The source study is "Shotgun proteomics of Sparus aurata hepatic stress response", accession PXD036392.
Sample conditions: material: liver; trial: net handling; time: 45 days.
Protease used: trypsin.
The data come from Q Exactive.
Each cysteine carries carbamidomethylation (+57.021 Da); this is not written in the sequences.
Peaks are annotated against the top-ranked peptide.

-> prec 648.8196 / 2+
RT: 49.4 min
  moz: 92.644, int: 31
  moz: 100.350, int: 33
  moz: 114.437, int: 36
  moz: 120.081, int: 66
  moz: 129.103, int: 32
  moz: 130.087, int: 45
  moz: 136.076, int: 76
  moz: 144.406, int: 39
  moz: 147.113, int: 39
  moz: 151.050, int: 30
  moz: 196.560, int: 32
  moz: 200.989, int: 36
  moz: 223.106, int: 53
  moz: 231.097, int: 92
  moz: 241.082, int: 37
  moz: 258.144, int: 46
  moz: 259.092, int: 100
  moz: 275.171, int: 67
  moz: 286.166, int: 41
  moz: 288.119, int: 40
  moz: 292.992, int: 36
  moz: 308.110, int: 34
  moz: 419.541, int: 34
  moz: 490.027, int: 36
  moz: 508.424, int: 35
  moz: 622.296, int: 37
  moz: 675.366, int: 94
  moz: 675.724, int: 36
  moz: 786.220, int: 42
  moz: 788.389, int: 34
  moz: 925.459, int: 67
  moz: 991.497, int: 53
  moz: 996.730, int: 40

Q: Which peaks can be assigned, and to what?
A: 129.103 is y1-H2O, 130.087 is y1-NH3, 136.076 is immonium Y, 147.113 is y1, 231.097 is a2, 241.082 is b2-H2O, 258.144 is y2-NH3, 259.092 is b2, 275.171 is y2, 288.119 is int. SEA, 675.366 is y6, 925.459 is y8

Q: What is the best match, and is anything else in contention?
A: EEISYSEAIQK
Confidence: 99%

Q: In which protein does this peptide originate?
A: Sulfotransferase (SULT1C4, A0A671YMK0), residues 5 to 15.

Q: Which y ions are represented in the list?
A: y1, y2, y6 and y8.

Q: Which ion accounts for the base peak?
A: The ion at m/z 259.092 is b2, corresponding to the first 2 residues (EE), charge 1+.

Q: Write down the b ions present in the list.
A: b2.